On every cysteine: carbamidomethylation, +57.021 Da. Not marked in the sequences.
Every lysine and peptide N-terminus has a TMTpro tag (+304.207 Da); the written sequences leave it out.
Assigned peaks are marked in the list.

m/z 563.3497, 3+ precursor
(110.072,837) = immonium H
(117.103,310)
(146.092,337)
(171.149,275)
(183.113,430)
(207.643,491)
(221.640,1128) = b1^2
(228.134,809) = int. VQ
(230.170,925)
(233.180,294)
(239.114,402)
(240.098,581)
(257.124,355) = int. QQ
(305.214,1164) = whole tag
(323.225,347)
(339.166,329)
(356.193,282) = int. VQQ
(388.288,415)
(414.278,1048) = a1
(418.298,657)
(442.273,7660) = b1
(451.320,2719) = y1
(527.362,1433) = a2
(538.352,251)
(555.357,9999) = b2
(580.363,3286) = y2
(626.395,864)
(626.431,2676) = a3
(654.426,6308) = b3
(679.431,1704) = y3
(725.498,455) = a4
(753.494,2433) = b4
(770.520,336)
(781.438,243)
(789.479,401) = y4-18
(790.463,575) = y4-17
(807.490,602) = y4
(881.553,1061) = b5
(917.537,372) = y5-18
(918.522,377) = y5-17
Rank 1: HLVVQQVEK
Confidence: firm
Close rivals: none found
Mods: only the fixed ones
Calculated mass: 1687.0278 Da
Bond coverage: 8 of 8
Neutral mass: 1687.027 Da

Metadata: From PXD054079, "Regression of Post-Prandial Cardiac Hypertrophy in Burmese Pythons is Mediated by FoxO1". The sample originates from Python bivittatus. Recorded for this sample: material: heart ventricle tissue; mixed: pooled feeding timepoints (TMT multiplex). Digestion protease: trypsin. Measurements were performed with Q Exactive HF-X as the instrument. The software merged each recognised isotope cluster into one peak at charge 1.